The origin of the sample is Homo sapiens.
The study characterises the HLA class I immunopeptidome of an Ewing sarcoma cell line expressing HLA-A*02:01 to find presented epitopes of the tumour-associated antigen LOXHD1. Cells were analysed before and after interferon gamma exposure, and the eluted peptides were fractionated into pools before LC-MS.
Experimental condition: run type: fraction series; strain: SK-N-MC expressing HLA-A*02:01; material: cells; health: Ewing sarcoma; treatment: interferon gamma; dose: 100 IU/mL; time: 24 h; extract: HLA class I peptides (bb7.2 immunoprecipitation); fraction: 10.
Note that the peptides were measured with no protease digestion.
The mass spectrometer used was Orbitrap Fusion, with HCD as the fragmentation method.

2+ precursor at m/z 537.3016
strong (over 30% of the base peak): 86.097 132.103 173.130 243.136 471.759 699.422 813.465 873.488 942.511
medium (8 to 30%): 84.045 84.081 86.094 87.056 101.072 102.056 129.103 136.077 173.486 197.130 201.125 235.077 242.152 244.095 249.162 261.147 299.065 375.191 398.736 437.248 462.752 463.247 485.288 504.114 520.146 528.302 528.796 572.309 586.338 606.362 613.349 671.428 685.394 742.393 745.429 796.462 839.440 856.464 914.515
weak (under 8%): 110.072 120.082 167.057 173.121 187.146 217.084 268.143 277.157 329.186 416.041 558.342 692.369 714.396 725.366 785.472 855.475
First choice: SLQRTLNEL
Confidence in the match: 0.99
Modifications: none; Elemental formula: C45H80N14O16; From protein: Tetratricopeptide repeat protein 17 (TTC17, Q96AE7); Position in protein: 354-362; Species: Homo sapiens; Stretches of unproven order: S1-L2
Ions assigned:
ion	m/z
Imm-E-H2O	84.045
Imm-L/I	86.097
Imm-N	87.056
Imm-Q	101.072
Imm-E	102.056
y1	132.103
a2	173.130
b2	201.125
int LQ	242.152
y2-H2O	243.136
int NE	244.095
y2	261.147
b3	329.186
y3	375.191
y7++	437.248
b8-H2O++	462.752
b8-NH3++	463.247
b8++	471.759
b4	485.288
precursor-H2O++	528.302
precursor-NH3++	528.796
a5	558.342
b5	586.338
a6	671.428
b6	699.422
y6	745.429
a7	785.472
b7	813.465
y7-H2O	855.475
y7-NH3	856.464
y7	873.488
a8	914.515
b8	942.511